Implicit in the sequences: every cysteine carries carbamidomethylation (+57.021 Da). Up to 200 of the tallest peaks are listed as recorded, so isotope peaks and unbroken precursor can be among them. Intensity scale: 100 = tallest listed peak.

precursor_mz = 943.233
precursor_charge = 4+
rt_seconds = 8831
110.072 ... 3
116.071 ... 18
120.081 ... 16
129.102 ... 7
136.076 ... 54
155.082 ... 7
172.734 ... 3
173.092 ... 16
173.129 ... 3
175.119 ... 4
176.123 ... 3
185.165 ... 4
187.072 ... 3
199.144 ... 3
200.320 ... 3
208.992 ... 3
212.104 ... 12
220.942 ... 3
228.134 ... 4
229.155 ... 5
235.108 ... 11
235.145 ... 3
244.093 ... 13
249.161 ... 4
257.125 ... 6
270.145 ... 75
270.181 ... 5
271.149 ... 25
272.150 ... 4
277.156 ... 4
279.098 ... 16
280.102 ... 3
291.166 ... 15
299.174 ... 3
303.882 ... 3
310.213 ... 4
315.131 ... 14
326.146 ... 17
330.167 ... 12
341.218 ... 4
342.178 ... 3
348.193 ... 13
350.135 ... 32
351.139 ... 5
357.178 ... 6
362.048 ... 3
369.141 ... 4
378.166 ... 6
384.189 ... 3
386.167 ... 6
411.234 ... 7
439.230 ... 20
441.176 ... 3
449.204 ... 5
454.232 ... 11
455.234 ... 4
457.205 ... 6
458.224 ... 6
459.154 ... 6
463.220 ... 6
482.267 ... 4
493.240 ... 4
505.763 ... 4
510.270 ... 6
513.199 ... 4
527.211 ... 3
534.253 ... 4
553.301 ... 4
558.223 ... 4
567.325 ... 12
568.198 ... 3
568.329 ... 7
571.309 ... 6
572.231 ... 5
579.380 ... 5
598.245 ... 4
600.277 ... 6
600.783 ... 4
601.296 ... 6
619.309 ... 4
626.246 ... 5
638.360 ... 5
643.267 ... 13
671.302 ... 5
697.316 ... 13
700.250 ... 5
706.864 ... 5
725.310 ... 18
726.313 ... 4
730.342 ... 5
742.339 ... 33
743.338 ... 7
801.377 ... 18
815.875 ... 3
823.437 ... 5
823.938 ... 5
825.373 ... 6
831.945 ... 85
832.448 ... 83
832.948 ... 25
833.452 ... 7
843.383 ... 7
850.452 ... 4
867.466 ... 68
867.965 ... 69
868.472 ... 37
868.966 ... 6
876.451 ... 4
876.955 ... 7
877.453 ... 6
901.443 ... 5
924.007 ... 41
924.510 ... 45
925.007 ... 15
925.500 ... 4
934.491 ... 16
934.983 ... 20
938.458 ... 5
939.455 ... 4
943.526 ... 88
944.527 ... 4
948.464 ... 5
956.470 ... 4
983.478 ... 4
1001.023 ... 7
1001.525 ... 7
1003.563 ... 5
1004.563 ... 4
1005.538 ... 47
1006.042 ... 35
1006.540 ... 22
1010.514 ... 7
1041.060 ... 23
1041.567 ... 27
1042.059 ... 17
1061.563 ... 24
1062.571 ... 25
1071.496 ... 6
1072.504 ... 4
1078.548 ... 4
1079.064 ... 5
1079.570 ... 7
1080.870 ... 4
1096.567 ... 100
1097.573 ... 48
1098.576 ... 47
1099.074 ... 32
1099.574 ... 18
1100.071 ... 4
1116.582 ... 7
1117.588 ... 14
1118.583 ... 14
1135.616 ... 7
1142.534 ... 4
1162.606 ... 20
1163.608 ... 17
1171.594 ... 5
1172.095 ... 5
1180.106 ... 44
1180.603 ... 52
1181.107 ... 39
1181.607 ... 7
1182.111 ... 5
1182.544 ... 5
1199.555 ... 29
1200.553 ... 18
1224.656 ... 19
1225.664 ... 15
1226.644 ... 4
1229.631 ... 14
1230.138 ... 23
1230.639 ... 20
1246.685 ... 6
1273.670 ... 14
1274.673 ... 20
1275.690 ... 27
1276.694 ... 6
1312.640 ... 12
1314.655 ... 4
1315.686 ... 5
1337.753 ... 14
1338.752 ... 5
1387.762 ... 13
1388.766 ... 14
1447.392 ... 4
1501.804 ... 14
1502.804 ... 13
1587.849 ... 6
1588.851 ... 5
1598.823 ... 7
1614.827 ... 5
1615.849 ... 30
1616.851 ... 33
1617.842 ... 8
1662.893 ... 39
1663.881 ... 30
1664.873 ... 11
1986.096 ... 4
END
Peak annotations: 291.166: y3, 454.232: y4, 601.296: y5, 730.342: y6, 801.377: y7, 1096.567: y10, 1224.656: y11, 1337.753: y12, 1662.893: y15, 831.945: y15++, 867.466: y16++, 924.007: y17++, 1005.538: y18++, 1041.060: y19++, 1180.106: y21++, 1229.631: y22++, 257.125: b3, 386.167: b4, 457.205: b5, 572.231: b6, 643.267: b7, 742.339: b8, 843.383: b9, 956.470: b10, 1071.496: b11, 1142.534: b12, 1199.555: b13, 1312.640: b14, 129.102: y1-H2O, 1078.548: y10-H2O, 823.437: y15-NH3++, 1171.594: y21-NH3++, 369.141: b4-NH3, 626.246: b7-NH3, 725.310: b8-NH3, 825.373: b9-H2O, 938.458: b10-H2O, 187.072: internal-AD, 199.144: internal-VV, 212.104: internal-PN, 228.134: internal-NL, 235.108: internal-AY, 244.093: internal-NE, 249.161: internal-YL-CO, 270.181: internal-GLV, 277.156: internal-YL, 279.098: internal-YD, 315.131: internal-ANE, 326.146: internal-PNN, 330.167: internal-TLD, 341.218: internal-AGLV, 342.178: internal-NNL, 348.193: internal-AYL, 350.135: internal-YDA, 357.178: internal-ADAV, 378.166: internal-VYD, 439.230: internal-PNNL, 449.204: internal-VYDA, 463.220: internal-DAYL, 513.199: internal-YDAY, 567.325: internal-PNNLK, 120.081: Imm-F, 136.076: Imm-Y, 280.102: internal-YD 13C, 351.139: internal-YDA 13C, 455.234: y4 13C, 568.329: internal-PNNLK 13C, 726.313: b8-NH3 13C, 743.338: b8 13C, 823.938: y15-NH3++ 13C, 832.448: y15++ 13C, 832.948: y15++ 13C2, 833.452: y15++ 13C3, 867.965: y16++ 13C, 868.472: y16++ 13C2, 868.966: y16++ 13C3, 924.510: y17++ 13C, 925.007: y17++ 13C2, 939.455: b10-H2O 13C, 1006.042: y18++ 13C, 1006.540: y18++ 13C2, 1041.567: y19++ 13C, 1072.504: b11 13C, 1097.573: y10 13C, 1098.576: y10 13C2, 1099.574: y10 13C3, 1172.095: y21-NH3++ 13C, 1180.603: y21++ 13C, 1181.107: y21++ 13C2, 1181.607: y21++ 13C3, 1200.553: b13 13C, 1225.664: y11 13C, 1230.138: y22++ 13C, 1230.639: y22++ 13C2, 1338.752: y12 13C
Best candidate: AANEADAVTLDAGLVYDAYLAPNNLKPVVAEFYGSK, probability 99%
Calculated mass: 3768.8887 Da
From protein: Serotransferrin (TF, P02787)
Measured neutral mass: 3768.903 Da
Residues the ladder does not order: A1-N3, Y16-D17, P22-N24, P27-V29, G34-K36

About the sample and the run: The material is from Homo sapiens. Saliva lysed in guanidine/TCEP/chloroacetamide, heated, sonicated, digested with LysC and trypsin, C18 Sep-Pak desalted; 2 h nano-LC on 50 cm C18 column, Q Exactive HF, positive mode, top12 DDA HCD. The sample: material: stimulated saliva; extract: LysC and trypsin digest; method: nano-LC C18 reversed phase, Q Exactive HF, top12 DDA HCD. For these spectra the fragmentation method was HCD.